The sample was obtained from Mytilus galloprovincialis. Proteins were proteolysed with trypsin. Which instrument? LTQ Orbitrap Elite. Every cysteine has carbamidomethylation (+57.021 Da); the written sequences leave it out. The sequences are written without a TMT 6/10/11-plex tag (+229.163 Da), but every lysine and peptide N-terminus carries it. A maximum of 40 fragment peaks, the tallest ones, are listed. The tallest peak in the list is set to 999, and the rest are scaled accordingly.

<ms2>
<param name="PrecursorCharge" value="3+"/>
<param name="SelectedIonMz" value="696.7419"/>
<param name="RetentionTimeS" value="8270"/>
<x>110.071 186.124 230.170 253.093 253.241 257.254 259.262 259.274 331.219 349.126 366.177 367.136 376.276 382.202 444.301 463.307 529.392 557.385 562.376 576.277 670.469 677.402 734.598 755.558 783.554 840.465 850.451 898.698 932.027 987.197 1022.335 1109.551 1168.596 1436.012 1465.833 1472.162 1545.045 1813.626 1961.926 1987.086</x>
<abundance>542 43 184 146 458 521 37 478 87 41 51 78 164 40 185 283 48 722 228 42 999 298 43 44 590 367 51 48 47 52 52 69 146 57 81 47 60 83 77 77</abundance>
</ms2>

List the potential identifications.
TLIIIHDNVYDVSK
Match probability: 99%

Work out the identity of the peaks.
110.07 H immonium, 230.17 cleaved tag, 253.09 int. HD, 331.22 b1, 366.18 int. IHD, 367.14 int. HDN, 376.28 y1, 444.30 b2, 463.31 y2, 529.39 a3, 557.39 b3, 562.38 y3, 670.47 b4, 677.40 y4, 755.56 a5, 783.55 b5, 840.47 y5, 1168.60 y8

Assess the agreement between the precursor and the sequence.
Taking 696.7417 as the calculated m/z, the error equals +0.3 ppm.

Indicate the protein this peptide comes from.
Cytochrome b5 (MGAL_10B048882, A0A8B6BJ68), residues 19 to 32.

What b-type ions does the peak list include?
b1, b2, b3, b4 and b5.